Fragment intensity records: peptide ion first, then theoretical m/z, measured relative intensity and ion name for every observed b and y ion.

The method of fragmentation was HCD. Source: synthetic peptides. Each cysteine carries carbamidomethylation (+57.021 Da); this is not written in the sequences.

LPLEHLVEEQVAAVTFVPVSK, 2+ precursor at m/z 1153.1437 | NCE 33
147.1128 6 = y_1
211.1441 7 = b_2
234.1448 37 = y_2
333.2133 4 = y_3
430.2660 100 = y_4
453.2708 6 = b_4
529.3344 11 = y_5
590.3297 24 = b_5
594.8166 15 = b_10++
644.3508 12 = b_11++
676.4028 5 = y_6
679.8694 12 = b_12++
703.4138 19 = b_6
715.3879 7 = b_13++
777.4505 10 = y_7
802.4822 15 = b_7
815.4460 3 = b_15++
876.5189 3 = y_8
927.0120 3 = y_17++
931.5247 11 = b_8
947.5560 2 = y_9
1018.5931 4 = y_10
1060.5674 8 = b_9
1188.6259 16 = b_10
1287.6943 16 = b_11
1358.7314 14 = b_12
1429.7686 13 = b_13
1503.8053 5 = y_14
1528.8369 10 = b_14
1602.8738 4 = y_15
1715.9578 2 = y_16
1876.0215 4 = b_17

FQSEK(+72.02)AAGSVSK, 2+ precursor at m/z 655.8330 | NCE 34
147.1128 9 = y_1
234.1448 26 = y_2
276.1343 42 = b_2
333.2133 7 = y_3
363.1663 8 = b_3
410.2322 3 = y_8++
420.2453 8 = y_4
477.2667 25 = y_5
492.2089 1 = b_4
518.2695 2 = y_10++
548.3038 36 = y_6
619.3409 43 = y_7
819.4570 29 = y_8
948.4996 17 = y_9
1035.5317 100 = y_10
1163.5902 2 = y_11

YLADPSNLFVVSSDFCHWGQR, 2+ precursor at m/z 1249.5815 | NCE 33
175.1190 19 = y_1
277.1547 33 = b_2
348.1918 8 = b_3
360.1990 36 = y_3
463.2187 14 = b_4
546.2783 29 = y_4
647.3035 3 = b_6
683.3372 19 = y_5
761.3464 6 = b_7
843.3679 16 = y_6
874.4305 10 = b_8
990.4363 66 = y_7
1018.4758 7 = y_17++
1021.4989 6 = b_9
1105.4633 17 = y_8
1192.4952 31 = y_9
1279.5272 100 = y_10
1378.5957 93 = y_11
1477.6641 58 = y_12
1624.7325 50 = y_13
1737.8165 12 = y_14
1851.8595 5 = y_15
1938.8916 4 = y_16

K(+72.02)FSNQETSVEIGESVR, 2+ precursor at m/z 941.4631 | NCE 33
175.1190 25 = y_1
274.1874 6 = y_2
348.1918 50 = b_2
361.2194 25 = y_3
435.2238 41 = b_3
490.2620 11 = y_4
547.2834 72 = y_5
549.2667 11 = b_4
660.3675 48 = y_6
677.3253 12 = b_5
789.4101 63 = y_7
806.3679 3 = b_6
888.4785 28 = y_8
975.5106 64 = y_9
1076.5582 100 = y_10
1205.6008 79 = y_11
1333.6594 36 = y_12
1447.7023 30 = y_13
1534.7344 96 = y_14
1681.8027 11 = y_15

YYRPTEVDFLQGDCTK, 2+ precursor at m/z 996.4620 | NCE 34
147.1128 34 = y_1
248.1605 41 = y_2
327.1339 7 = b_2
408.1911 64 = y_3
483.2350 38 = b_3
512.7404 8 = b_8++
523.2181 14 = y_4
542.2424 7 = y_9++
580.2396 53 = y_5
708.2981 24 = y_6
810.3781 15 = b_6
821.3822 14 = y_7
909.4465 8 = b_7
968.4506 11 = y_8
1024.4734 100 = b_8
1083.4775 7 = y_9
1171.5419 29 = b_9
1182.5459 7 = y_10
1284.6259 39 = b_10
1412.6844 18 = b_11
1584.7329 11 = b_13

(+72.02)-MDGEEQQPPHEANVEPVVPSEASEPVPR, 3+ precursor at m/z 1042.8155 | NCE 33
175.1190 3 = y_1
272.1717 5 = y_2
468.2929 14 = y_4
534.7697 15 = y_10++
584.3038 4 = y_11++
682.3644 3 = y_13++
684.3675 4 = y_6
755.4046 7 = y_7
884.4472 6 = y_8
971.4792 11 = y_9
1022.0107 2 = y_19++
1068.5320 100 = y_10
1070.5371 21 = y_20++
1119.0635 15 = y_21++
1167.6005 11 = y_11
1266.6688 5 = y_12
1311.6433 2 = y_24++
1363.7216 40 = y_13
1492.7642 7 = y_14

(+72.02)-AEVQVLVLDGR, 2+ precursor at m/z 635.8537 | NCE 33
144.0655 32 = b_1
175.1190 16 = y_1
232.1404 71 = y_2
273.1081 100 = b_2
347.1674 19 = y_3
372.1765 58 = b_3
460.2514 29 = y_4
500.2351 16 = b_4
559.3198 38 = y_5
599.3035 20 = b_5
672.4039 85 = y_6
712.3876 4 = b_6
771.4723 65 = y_7
899.5309 63 = y_8
998.5993 12 = y_9

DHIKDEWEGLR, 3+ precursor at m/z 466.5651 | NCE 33
175.1190 75 = y_1
253.0931 100 = b_2
288.2030 12 = y_2
305.1532 6 = b_5++
345.2245 98 = y_3
366.1772 31 = b_3
452.7116 7 = y_7++
474.2671 93 = y_4
494.2722 5 = b_4
516.7591 12 = y_8++
527.2354 4 = b_8++
609.2991 8 = b_5
660.3464 30 = y_5
738.3417 10 = b_6
789.3890 10 = y_6
904.4159 26 = y_7
1032.5109 4 = y_8

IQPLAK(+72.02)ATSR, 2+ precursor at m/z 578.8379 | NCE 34
175.1190 3 = y_1
242.1499 14 = b_2
262.1510 1 = y_2
317.6796 1 = y_5++
339.2027 1 = b_3
353.1981 1 = y_6++
363.1987 2 = y_3
409.7402 1 = y_7++
434.2358 6 = y_4
452.2867 1 = b_4
458.2665 23 = y_8++
634.3519 7 = y_5
705.3890 24 = y_6
818.4730 10 = y_7
915.5258 100 = y_8
1043.5844 1 = y_9

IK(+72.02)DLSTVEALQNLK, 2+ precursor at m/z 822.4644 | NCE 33
147.1128 7 = y_1
260.1969 5 = y_2
314.2074 48 = b_2
374.2398 20 = y_3
429.2344 100 = b_3
479.7582 2 = b_8++
502.2984 23 = y_4
515.2768 2 = b_9++
542.3184 8 = b_4
615.3824 20 = y_5
629.3505 2 = b_5
686.4196 24 = y_6
730.3981 1 = b_6
765.9223 1 = y_13++
815.4622 33 = y_7
914.5306 20 = y_8
958.5092 2 = b_8
1015.5782 32 = y_9
1029.5463 1 = b_9
1102.6102 48 = y_10
1215.6943 22 = y_11
1330.7213 53 = y_12
1530.8374 3 = y_13

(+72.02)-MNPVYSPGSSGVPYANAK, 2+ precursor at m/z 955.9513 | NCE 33
147.1128 27 = y_1
218.1499 4 = y_2
332.1928 9 = y_3
403.2299 10 = y_4
663.3461 100 = y_6
762.4145 4 = y_7
819.4359 5 = y_8
906.4680 6 = y_9
993.5000 4 = y_10
1050.5215 10 = y_11
1147.5742 62 = y_12
1234.6062 39 = y_13
1397.6696 19 = y_14

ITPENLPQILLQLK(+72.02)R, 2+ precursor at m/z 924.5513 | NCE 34
175.1190 4 = y_1
215.1390 2 = b_2
312.1918 1 = b_3
375.2350 3 = y_2
441.2344 1 = b_4
488.3191 3 = y_3
555.2773 4 = b_5
590.8743 3 = y_9++
616.3777 5 = y_4
647.4163 1 = y_10++
668.3614 2 = b_6
729.4617 7 = y_5
765.4141 1 = b_7
817.4854 2 = y_13++
842.5458 11 = y_6
868.0093 1 = y_14++
893.4727 1 = b_8
955.6299 6 = y_7
1083.6885 5 = y_8
1180.7412 100 = y_9
1293.8253 7 = y_10
1407.8682 7 = y_11
1536.9108 2 = y_12
1633.9636 6 = y_13

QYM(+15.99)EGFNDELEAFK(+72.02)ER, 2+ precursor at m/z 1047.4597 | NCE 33
175.1190 39 = y_1
304.1616 34 = y_2
504.2776 87 = y_3
651.3461 67 = y_4
722.3832 100 = y_5
851.4258 84 = y_6
964.5098 54 = y_7
1093.5524 42 = y_8
1208.5793 46 = y_9
1322.6223 83 = y_10
1469.6907 27 = y_11
1526.7122 32 = y_12
1655.7548 12 = y_13